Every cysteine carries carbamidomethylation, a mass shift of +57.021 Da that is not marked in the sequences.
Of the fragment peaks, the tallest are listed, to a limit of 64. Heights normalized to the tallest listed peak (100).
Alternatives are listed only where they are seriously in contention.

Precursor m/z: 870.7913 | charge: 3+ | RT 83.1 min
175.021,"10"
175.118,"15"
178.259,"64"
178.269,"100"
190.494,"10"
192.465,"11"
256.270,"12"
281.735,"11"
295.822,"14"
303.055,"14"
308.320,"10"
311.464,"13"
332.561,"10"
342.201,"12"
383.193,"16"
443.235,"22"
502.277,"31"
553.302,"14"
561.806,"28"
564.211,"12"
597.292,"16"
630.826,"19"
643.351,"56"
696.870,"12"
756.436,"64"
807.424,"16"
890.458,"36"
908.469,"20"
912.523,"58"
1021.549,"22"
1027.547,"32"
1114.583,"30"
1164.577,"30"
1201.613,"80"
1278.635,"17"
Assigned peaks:
m/z 175.118: y1
m/z 383.193: b4
m/z 443.235: y4
m/z 597.292: b6
m/z 643.351: y6
m/z 756.436: y7
m/z 807.424: b8
m/z 890.458: b9-H2O
m/z 908.469: b9
m/z 912.523: y9
m/z 1021.549: b10
m/z 1027.547: y10
m/z 1114.583: y11
m/z 1201.613: y12
Top hit: VPADVDPLTITSSLSSDGVLTVNGPR 0.98
PTMs: none; Molecular formula: C112H188N30O41; Error: -1.1 ppm; Explained intensity: 51%; Backbone bonds with an ion: 13 of 25; Protein: Alpha-crystallin B chain (CRYAB, A0A2I3N502); Protein positions: 124-149; Order not shown by the fragments: V1-D4, V5-D6, P7-L8, T11-L14, G18-V19, T21-V22, N23-P25

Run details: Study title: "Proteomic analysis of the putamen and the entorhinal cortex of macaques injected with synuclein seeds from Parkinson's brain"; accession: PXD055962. Sample conditions: organism: Papio (baboon). Proteins were cut into peptides with trypsin. Instrument and fragmentation method: Orbitrap Fusion Lumos, HCD.